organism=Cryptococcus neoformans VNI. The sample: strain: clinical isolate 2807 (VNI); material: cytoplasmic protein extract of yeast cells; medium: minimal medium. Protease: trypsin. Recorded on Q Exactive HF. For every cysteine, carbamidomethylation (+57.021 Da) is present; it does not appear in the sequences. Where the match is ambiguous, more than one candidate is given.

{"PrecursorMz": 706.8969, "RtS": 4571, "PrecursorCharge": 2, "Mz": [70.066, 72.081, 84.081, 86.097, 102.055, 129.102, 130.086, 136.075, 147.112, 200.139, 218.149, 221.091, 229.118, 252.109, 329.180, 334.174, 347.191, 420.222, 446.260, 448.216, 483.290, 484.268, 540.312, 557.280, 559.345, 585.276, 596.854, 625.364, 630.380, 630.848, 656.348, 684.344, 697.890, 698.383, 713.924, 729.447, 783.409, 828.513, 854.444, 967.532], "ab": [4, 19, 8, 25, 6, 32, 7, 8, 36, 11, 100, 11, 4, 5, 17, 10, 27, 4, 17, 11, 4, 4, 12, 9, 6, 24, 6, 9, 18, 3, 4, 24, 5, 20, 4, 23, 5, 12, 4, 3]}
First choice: YGLNHVVALVEAK [firm]
Formula: C65H105N17O18 | Matched intensity: 98% | Cleavages seen: 12 of 12 | Precursor neutral mass: 1411.779 Da
Ion assignments:
m/z 147.112: y1
m/z 218.149: y2
m/z 347.191: y3
m/z 446.260: y4
m/z 559.345: y5
m/z 630.380: y6
m/z 729.447: y7
m/z 828.513: y8
m/z 483.290: y9++
m/z 540.312: y10++
m/z 596.854: y11++
m/z 625.364: y12++
m/z 221.091: b2
m/z 334.174: b3
m/z 448.216: b4
m/z 585.276: b5
m/z 684.344: b6
m/z 783.409: b7
m/z 854.444: b8
m/z 967.532: b9
m/z 484.268: b9++
m/z 129.102: y1-H2O
m/z 130.086: y1-NH3
m/z 200.139: y2-H2O
m/z 329.180: y3-H2O
m/z 420.222: a4
m/z 557.280: a5
m/z 656.348: a6
m/z 697.890: precursor-H2O++
m/z 698.383: precursor-NH3++
m/z 229.118: internal VE
m/z 252.109: internal NH
m/z 72.081: imm V
m/z 84.081: imm K-NH3
m/z 86.097: imm L/I
m/z 102.055: imm E
m/z 136.075: imm Y